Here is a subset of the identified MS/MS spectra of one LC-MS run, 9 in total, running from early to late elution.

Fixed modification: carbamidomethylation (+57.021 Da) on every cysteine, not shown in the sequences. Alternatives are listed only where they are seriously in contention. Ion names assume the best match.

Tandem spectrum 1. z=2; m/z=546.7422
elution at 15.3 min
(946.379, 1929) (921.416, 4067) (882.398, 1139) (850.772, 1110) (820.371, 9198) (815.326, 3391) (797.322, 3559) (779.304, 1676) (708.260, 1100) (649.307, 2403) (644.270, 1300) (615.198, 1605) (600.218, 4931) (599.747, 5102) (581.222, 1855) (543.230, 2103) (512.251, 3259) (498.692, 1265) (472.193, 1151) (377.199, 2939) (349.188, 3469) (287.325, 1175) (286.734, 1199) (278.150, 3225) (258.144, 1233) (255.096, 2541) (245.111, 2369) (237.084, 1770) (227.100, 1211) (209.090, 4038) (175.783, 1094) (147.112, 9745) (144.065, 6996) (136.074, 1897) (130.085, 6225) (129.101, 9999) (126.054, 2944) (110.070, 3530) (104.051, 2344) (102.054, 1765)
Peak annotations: y1 = 147.112; y2 = 278.150; y3 = 349.188; y4 = 512.251; y5 = 649.307; y7 = 820.371; y8 = 921.416; b5 = 581.222; b7 = 815.326; y1-H2O = 129.101; y1-NH3 = 130.085; b2-H2O = 255.096; b7-H2O = 797.322; a1 = 144.065; a2 = 245.111; int. GNHY = 472.193; imm(E) = 102.054; imm(M) = 104.051; imm(H) = 110.070; imm(Y) = 136.074
First choice: (+42.01)-ETGNHYAMK
Probability correct: 99%
Backbone bonds with an ion: 7 of 8 | Protein match: cAMP-dependent protein kinase catalytic subunit alpha (PRKACA, P17612) | Residues whose order the peaks leave open: G3-N4

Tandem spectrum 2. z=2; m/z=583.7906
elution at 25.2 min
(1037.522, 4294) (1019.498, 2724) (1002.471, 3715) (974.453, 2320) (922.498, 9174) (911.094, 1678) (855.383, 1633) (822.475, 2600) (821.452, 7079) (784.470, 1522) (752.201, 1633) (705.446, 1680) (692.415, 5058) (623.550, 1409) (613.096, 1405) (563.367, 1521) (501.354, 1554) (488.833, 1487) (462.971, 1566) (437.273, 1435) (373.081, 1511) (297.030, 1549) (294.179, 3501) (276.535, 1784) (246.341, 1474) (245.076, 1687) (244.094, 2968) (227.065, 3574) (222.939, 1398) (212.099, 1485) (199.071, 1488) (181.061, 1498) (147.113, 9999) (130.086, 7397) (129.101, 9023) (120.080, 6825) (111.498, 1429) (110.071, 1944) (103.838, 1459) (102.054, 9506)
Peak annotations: y1 = 147.113; y2 = 294.179; y4 = 563.367; y5 = 692.415; y6 = 821.452; y7 = 922.498; y8 = 1037.522; b2 = 245.076; y1-H2O = 129.101; y1-NH3 = 130.086; b2-H2O = 227.065; b7-H2O = 855.383; a1 = 102.054; imm(F) = 120.080
First choice: EN(+0.98)TEERLFK
Probability correct: 99%
Backbone bonds with an ion: 7 of 8 | Protein match: Serpin B6 (SERPINB6, P35237) | Residues whose order the peaks leave open: R6-L7

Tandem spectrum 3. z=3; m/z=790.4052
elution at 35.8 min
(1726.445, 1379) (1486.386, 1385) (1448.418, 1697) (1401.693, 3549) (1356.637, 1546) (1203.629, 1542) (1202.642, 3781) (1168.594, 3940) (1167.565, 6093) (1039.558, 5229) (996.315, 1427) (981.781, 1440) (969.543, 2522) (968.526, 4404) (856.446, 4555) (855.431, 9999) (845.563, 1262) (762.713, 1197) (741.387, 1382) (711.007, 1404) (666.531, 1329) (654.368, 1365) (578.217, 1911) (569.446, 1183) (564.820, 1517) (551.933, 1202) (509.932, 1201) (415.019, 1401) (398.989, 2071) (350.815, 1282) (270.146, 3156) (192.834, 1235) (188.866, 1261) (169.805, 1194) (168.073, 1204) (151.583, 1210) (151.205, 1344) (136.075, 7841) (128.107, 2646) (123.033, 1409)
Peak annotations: y5 = 654.368; y6 = 741.387; y7 = 855.431; y8 = 968.526; y9 = 1039.558; b2 = 270.146; b10 = 1167.565; b12 = 1401.693; a1 = 128.107; imm(Y) = 136.075
First choice: (+42.01)-LNIARNEQDAYAINSYTRSK
Probability correct: 90%
Backbone bonds with an ion: 7 of 19 | Protein match: Acetyl-CoA acetyltransferase, mitochondrial (ACAT1, P24752) | Residues whose order the peaks leave open: L1-N2, I3-A10, Y16-K20

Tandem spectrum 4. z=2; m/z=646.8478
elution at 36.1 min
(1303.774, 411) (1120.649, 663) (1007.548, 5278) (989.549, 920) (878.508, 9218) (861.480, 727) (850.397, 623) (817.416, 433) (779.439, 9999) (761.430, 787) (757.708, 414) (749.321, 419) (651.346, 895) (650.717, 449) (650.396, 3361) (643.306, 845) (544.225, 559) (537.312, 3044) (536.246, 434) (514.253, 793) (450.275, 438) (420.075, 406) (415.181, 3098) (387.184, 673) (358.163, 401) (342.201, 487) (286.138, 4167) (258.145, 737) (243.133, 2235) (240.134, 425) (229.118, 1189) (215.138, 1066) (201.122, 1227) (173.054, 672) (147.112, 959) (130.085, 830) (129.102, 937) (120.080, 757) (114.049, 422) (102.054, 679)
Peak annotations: y1 = 147.112; y3 = 450.275; y4 = 537.312; y5 = 650.396; y6 = 779.439; y7 = 878.508; y8 = 1007.548; b2 = 173.054; b3 = 286.138; b4 = 415.181; b5 = 514.253; y1-H2O = 129.102; y1-NH3 = 130.085; y6-H2O = 761.430; y7-NH3 = 861.480; y8-H2O = 989.549; a3 = 258.145; a4 = 387.184; int. LS = 201.122; int. LE-CO = 215.138; int. DL = 229.118; int. LE = 243.133; int. LEV = 342.201; imm(E) = 102.054; imm(F) = 120.080
First choice: GDLEVELSFRK
Probability correct: 99%
Backbone bonds with an ion: 8 of 10 | Protein match: Vinexin (SORBS3, O60504) | Residues whose order the peaks leave open: G1-D2, F9-R10

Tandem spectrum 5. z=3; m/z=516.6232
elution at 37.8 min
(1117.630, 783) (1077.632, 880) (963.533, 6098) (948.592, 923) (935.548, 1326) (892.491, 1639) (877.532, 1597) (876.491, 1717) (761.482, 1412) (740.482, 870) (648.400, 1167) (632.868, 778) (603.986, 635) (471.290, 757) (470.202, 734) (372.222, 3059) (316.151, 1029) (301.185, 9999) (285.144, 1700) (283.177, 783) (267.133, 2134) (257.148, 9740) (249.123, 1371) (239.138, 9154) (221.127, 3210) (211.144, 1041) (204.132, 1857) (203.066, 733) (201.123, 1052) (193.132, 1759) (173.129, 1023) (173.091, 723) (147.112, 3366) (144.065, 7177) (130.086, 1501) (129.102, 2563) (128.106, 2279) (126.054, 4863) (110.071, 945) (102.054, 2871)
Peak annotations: y1 = 147.112; y2 = 204.132; y3 = 301.185; y4 = 372.222; y5 = 471.290; y8 = 877.532; b2 = 285.144; y1-H2O = 129.102; y1-NH3 = 130.086; y3-H2O = 283.177; b2-H2O = 267.133; a1 = 144.065; a2 = 257.148; int. LS-CO = 173.129; int. LS = 201.123; int. SD = 203.066; int. LSD = 316.151; imm(E) = 102.054; imm(H) = 110.071
First choice: (+42.01)-ELSDIAHRIVAPGK
Probability correct: 99%
Backbone bonds with an ion: 7 of 13 | Protein match: Fructose-bisphosphate aldolase A (ALDOA, P04075) | Residues whose order the peaks leave open: E1-L2, S3-A6, H7-I9

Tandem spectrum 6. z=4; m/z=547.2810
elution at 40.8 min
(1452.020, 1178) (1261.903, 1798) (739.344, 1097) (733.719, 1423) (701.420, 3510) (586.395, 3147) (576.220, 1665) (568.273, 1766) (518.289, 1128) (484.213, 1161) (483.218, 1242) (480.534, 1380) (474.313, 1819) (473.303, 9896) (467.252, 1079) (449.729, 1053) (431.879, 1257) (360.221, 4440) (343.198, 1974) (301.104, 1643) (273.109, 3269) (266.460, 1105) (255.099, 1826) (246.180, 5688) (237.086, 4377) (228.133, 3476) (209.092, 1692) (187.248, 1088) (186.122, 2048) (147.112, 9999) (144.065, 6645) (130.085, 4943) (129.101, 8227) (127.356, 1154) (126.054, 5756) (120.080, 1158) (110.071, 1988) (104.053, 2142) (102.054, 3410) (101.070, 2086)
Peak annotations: y1 = 147.112; y2 = 246.180; y3 = 360.221; y4 = 473.303; y5 = 586.395; y6 = 701.420; b2 = 301.104; y1-H2O = 129.101; y1-NH3 = 130.085; y3-NH3 = 343.198; a1 = 144.065; a2 = 273.109; int. LN = 228.133; imm(Q) = 101.070; imm(E) = 102.054; imm(M) = 104.053; imm(H) = 110.071
First choice: (+42.01)-EEMARHLREYQDLLNVK
Probability correct: 90%
Backbone bonds with an ion: 7 of 16 | Protein match: Vimentin (VIM, P08670) | Residues whose order the peaks leave open: E1-E2, M3-Q11

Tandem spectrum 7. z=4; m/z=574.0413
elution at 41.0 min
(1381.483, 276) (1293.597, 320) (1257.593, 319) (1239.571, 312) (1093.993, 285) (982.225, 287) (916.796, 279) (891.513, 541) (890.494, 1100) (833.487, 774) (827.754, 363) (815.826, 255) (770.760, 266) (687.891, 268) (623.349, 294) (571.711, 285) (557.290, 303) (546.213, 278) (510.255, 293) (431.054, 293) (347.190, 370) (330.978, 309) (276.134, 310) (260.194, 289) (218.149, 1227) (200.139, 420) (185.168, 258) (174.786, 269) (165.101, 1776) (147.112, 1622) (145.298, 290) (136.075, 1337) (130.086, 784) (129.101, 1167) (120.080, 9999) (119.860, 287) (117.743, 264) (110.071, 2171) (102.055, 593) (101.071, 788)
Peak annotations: y1 = 147.112; y2 = 218.149; y3 = 347.190; y4 = 510.255; y5 = 623.349; y7 = 833.487; y8 = 890.494; b2 = 276.134; y1-H2O = 129.101; y1-NH3 = 130.086; y2-H2O = 200.139; imm(Q) = 101.071; imm(E) = 102.055; imm(H) = 110.071; imm(F) = 120.080; imm(Y) = 136.075
First choice: FQEGERVLCFHGPLLYEAK
Probability correct: 90%
Backbone bonds with an ion: 8 of 18 | Protein match: Mortality factor 4-like protein 1 (MORF4L1, Q9UBU8) | Residues whose order the peaks leave open: F1-Q2, E3-H11, P13-L14

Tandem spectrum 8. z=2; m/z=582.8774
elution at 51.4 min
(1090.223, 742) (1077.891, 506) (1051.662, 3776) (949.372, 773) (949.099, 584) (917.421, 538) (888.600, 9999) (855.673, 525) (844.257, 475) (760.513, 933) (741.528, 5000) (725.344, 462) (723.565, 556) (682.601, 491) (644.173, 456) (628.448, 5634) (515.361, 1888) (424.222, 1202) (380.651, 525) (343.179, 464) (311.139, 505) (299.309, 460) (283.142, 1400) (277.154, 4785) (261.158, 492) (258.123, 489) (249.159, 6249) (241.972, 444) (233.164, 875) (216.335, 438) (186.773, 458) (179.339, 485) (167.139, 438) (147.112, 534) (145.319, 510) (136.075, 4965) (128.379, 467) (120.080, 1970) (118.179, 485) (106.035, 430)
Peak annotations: y1 = 147.112; y4 = 515.361; y5 = 628.448; y6 = 741.528; y7 = 888.600; y8 = 1051.662; b2 = 277.154; b3 = 424.222; a2 = 249.159; int. FL-CO = 233.164; int. FL = 261.158; int. YF-CO = 283.142; int. YF = 311.139; imm(F) = 120.080; imm(Y) = 136.075
First choice: IYFLLVRIK
Probability correct: 99%
Backbone bonds with an ion: 6 of 8 | Residues whose order the peaks leave open: V6-I8

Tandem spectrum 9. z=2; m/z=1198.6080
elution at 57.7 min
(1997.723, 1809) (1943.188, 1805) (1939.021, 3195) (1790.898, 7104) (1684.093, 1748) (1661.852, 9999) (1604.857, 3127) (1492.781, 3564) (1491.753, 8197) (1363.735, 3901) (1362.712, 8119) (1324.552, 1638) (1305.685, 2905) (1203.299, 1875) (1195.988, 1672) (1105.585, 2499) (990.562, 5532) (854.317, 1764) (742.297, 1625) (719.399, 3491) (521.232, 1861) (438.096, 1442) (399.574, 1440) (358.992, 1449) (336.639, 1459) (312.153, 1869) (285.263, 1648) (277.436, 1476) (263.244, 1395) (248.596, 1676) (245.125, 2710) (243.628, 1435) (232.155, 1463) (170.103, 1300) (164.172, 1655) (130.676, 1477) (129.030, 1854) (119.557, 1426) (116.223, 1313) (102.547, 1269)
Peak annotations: y6 = 719.399; y9 = 990.562; y10 = 1105.585; y12 = 1305.685; y13 = 1362.712; y14 = 1491.753; y15 = 1604.857; y16 = 1661.852; y17 = 1790.898; b3 = 312.153; int. PF = 245.125; int. PFFE = 521.232
First choice: DVPFFEGLEGSIDTGITVSREK
Probability correct: 90%
Backbone bonds with an ion: 10 of 21 | Protein match: A-kinase anchor protein 12 (AKAP12, Q02952) | Residues whose order the peaks leave open: D1-P3, S11-I12, T14-I16, T17-K22

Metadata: The sample comes from Homo sapiens. Protein digestion was performed with trypsin. Ions fragmented via HCD.